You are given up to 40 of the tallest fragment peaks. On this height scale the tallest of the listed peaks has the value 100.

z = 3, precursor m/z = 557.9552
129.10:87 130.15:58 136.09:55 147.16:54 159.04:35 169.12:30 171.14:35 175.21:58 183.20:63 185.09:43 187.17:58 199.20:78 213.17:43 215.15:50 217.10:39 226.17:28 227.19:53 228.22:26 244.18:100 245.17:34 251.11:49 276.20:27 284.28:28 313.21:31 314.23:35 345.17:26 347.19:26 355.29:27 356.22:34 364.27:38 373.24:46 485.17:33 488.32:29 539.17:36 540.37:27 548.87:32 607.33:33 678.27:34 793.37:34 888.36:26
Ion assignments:
175.21  y1
276.20  y2
373.24  y3
187.17  y3++
607.33  y5
678.27  y6
793.37  y7
227.19  b2
364.27  b3
355.29  y3-H2O
199.20  a2
347.19  b3-NH3 or b6-H2O++
356.22  b6++ or y3-NH3
Likeliest peptide: LIHLSM[+15.9949]APDASFPTR (high)
Modified residues: oxidation on M6
Mass error: -0.8 ppm
Explained intensity: 32%
Stretches of unproven order: L4-P8, S11-F12

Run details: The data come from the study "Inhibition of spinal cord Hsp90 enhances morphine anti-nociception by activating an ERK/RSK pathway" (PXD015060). This sample is of Mus musculus origin. The sample: material: spinal cord lysate; extract: SDS-PAGE gel slice, in-gel trypsin digest. For these measurements the instrument was Orbitrap Fusion Lumos. Fragment masses are of low resolution, good to about 0.5 m/z.